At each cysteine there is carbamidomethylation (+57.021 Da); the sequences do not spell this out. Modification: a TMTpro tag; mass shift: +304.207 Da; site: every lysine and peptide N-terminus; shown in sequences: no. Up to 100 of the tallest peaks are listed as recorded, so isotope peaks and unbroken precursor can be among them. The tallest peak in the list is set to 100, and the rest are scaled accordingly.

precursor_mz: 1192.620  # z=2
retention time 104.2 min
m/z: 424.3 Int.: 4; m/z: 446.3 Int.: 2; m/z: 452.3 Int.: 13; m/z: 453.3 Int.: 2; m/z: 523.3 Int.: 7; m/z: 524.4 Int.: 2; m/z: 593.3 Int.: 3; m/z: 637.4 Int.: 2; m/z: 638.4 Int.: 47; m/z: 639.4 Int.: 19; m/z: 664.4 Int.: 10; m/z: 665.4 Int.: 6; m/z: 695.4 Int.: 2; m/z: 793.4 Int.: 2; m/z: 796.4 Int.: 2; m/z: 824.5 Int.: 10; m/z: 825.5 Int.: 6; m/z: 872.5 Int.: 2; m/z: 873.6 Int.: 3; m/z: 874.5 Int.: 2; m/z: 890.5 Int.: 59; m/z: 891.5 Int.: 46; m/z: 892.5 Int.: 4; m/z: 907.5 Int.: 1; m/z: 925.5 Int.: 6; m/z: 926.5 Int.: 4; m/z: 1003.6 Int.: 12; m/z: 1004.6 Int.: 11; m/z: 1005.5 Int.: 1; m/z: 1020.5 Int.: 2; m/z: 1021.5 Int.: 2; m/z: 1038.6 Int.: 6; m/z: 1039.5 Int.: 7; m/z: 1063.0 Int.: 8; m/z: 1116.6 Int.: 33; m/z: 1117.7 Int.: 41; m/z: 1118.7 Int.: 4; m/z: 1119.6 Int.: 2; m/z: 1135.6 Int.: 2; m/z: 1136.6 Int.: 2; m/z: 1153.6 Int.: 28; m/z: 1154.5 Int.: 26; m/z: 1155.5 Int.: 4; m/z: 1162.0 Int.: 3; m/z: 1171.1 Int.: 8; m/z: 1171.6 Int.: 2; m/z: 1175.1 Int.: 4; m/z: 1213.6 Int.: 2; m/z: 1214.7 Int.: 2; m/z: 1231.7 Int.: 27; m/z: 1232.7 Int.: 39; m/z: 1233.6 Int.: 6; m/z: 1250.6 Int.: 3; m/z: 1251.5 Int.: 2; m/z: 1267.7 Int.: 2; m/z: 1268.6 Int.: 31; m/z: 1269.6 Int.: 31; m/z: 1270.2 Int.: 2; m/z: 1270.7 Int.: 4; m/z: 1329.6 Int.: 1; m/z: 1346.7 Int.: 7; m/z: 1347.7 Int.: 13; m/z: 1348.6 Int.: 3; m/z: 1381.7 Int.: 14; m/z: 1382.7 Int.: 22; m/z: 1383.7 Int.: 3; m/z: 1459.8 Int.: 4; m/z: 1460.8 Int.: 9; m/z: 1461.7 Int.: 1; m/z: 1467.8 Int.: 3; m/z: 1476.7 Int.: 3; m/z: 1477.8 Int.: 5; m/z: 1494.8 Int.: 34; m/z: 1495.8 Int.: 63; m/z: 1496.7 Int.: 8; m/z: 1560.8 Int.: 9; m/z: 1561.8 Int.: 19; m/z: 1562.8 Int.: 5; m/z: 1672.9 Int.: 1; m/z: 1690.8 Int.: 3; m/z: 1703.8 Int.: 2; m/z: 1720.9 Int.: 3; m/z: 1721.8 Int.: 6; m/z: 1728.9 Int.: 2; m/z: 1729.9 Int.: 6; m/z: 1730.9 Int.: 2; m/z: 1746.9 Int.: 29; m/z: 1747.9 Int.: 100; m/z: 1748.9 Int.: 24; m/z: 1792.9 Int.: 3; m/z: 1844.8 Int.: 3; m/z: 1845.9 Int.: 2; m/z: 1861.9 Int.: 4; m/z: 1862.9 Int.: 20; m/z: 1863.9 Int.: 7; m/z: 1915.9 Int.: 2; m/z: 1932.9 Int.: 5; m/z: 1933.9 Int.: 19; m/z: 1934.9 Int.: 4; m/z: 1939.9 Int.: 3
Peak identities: 446.3 [y4]; 593.3 [y5]; 664.4 [y6]; 793.4 [y7]; 890.5 [y8]; 1003.6 [y9]; 1116.6 [y10]; 1231.7 [y11]; 1346.7 [y12]; 1459.8 [y13]; 1560.8 [y14]; 1746.9 [y16]; 1861.9 [y17]; 1932.9 [y18]; 452.3 [b1]; 523.3 [b2]; 638.4 [b3]; 695.4 [b4]; 824.5 [b5]; 925.5 [b6]; 1038.6 [b7]; 1153.6 [b8]; 1268.6 [b9]; 1381.7 [b10]; 1494.8 [b11]; 1720.9 [b13]; 873.6 [y8-NH3]; 1213.6 [y11-H2O]; 1728.9 [y16-H2O]; 1729.9 [y16-NH3]; 907.5 [b6-H2O]; 1020.5 [b7-H2O]; 1135.6 [b8-H2O]; 1250.6 [b9-H2O]; 1476.7 [b11-H2O]; 1477.8 [b11-NH3]; 1703.8 [b13-NH3]; 424.3 [a1]; 796.4 [a5]; 453.3 [b1 13C]; 524.4 [b2 13C]; 639.4 [b3 13C]; 665.4 [y6 13C]; 825.5 [b5 13C]; 926.5 [b6 13C]; 1021.5 [b7-H2O 13C]; 1154.5 [b8 13C]; 1251.5 [b9-H2O 13C]; 1269.6 [b9 13C]; 1730.9 [y16-NH3 13C]
Peptide: FADGETLDDLLPEAFATVR
Estimated probability: 99%
Modifications: only the fixed ones
Chemical formula: C101[13C]7H167N23[15N]2O35
Explained intensity: 50%
Bonds covered: 15 of 18
Protein: Protein translocase subunit SecA (secA, A0A291Q9L4)
Taxon: Streptomyces formicae
Measured neutral mass: 2383.225 Da
Residues the ladder does not order: A16-R19

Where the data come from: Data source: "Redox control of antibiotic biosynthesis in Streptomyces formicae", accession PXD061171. The specimen is from Streptomyces formicae. Peptides were produced with trypsin as the protease. Measured on Orbitrap Eclipse (CID). Expect fragment mass errors of up to 0.5 m/z.